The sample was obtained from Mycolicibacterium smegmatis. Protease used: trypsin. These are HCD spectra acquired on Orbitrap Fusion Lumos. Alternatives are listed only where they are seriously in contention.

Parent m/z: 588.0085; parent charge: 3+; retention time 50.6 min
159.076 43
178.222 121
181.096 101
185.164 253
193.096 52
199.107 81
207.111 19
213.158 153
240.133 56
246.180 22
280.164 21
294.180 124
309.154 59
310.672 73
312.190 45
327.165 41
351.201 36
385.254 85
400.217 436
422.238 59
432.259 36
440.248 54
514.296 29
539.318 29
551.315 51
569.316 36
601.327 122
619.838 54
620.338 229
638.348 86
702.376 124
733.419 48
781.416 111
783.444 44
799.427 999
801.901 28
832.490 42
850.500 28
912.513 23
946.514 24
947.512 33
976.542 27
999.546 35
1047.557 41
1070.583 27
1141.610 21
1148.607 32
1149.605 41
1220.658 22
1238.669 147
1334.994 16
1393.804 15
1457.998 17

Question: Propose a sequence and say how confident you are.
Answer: IVPTIPAASLPTSEPLR
Posterior probability: 0.99
Alternatives: none in contention

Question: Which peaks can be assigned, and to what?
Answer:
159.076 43 internal-AS
178.222 121 ?
181.096 101 internal-PT-H2O
185.164 253 a2
193.096 52 ?
199.107 81 internal-PT
207.111 19 ?
213.158 153 b2
240.133 56 internal-PAA
246.180 22 ?
280.164 21 ?
294.180 124 internal-PTI-H2O
309.154 59 ?
310.672 73 ?
312.190 45 internal-PTI
327.165 41 internal-PAAS
351.201 36 ?
385.254 85 y3
400.217 436 y7²⁺
422.238 59 ?
432.259 36 ?
440.248 54 internal-PAASL
514.296 29 y4
539.318 29 ?
551.315 51 internal-PTIPAA
569.316 36 ?
601.327 122 y5
619.838 54 y12²⁺
620.338 229 ?
638.348 86 ?
702.376 124 y6
733.419 48 ?
781.416 111 y7-H2O
783.444 44 ?
799.427 999 y7
801.901 28 ?
832.490 42 b9-H2O
850.500 28 b9
912.513 23 y8
946.514 24 ?
947.512 33 ?
976.542 27 ?
999.546 35 y9
1047.557 41 ?
1070.583 27 y10
1141.610 21 y11
1148.607 32 ?
1149.605 41 ?
1220.658 22 y12-H2O
1238.669 147 y12
1334.994 16 ?
1393.804 15 ?
1457.998 17 ?

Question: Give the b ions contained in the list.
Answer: b2 and b9.

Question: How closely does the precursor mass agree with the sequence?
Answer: A theoretical m/z of 588.0085 puts the error at 0.0 ppm.

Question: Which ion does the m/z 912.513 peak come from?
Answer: m/z 912.513: y8, the last 8 residues (LPTSEPLR), charge 1+.